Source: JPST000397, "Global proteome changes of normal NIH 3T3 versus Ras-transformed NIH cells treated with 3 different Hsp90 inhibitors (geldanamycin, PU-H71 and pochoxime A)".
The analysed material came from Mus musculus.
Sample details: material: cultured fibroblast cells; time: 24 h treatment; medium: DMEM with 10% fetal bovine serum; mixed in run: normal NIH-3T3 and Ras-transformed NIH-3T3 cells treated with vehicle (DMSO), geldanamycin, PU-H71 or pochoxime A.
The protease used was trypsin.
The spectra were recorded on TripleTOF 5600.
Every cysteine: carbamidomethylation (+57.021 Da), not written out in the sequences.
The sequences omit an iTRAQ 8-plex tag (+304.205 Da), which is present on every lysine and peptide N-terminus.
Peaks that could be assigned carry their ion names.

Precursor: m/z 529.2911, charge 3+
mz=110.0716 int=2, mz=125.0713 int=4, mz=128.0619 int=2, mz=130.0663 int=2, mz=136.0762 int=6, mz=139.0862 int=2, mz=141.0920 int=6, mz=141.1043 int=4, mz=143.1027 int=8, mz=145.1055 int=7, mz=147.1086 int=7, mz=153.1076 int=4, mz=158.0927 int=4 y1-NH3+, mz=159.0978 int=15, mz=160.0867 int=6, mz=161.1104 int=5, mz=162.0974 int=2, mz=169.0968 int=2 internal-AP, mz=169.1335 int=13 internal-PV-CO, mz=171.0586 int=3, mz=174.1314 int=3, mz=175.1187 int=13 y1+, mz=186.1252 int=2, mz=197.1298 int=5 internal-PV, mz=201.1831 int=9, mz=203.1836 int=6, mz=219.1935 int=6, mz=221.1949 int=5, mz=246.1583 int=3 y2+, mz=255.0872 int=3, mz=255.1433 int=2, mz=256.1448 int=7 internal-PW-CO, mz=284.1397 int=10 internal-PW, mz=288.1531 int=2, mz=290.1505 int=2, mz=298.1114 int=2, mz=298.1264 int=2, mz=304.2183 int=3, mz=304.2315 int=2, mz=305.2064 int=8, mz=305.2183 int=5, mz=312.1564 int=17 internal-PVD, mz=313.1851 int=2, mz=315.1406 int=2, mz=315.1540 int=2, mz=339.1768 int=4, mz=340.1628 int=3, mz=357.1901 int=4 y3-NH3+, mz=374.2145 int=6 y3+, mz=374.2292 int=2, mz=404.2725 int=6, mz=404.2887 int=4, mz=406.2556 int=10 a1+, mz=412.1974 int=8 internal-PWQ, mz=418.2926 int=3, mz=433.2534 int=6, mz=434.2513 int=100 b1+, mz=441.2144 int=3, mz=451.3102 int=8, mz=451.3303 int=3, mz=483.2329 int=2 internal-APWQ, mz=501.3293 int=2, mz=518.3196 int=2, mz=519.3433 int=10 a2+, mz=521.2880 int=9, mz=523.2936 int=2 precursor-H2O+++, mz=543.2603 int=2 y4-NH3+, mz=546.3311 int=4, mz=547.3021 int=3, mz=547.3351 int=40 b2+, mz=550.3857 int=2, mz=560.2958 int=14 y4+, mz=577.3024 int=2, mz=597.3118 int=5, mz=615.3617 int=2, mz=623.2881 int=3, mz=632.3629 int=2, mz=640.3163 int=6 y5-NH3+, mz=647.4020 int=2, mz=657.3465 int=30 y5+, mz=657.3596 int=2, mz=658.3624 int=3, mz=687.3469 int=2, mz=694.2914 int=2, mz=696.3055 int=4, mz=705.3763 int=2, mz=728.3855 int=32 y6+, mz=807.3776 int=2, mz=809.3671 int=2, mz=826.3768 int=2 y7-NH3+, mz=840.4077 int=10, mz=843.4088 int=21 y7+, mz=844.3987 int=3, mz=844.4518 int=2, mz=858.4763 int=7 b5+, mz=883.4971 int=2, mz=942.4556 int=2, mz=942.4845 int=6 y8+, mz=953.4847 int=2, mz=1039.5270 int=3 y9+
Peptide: EIPVDAPWQAR (prob. 99%)
Modifications: only the fixed ones
Formula: C65[13C]7H112N19[15N]O20
Calculated monoisotopic mass: 1584.8567 Da
Precursor mass error: -3.3 ppm
Explained intensity: 58%
Protein's organism: Mus musculus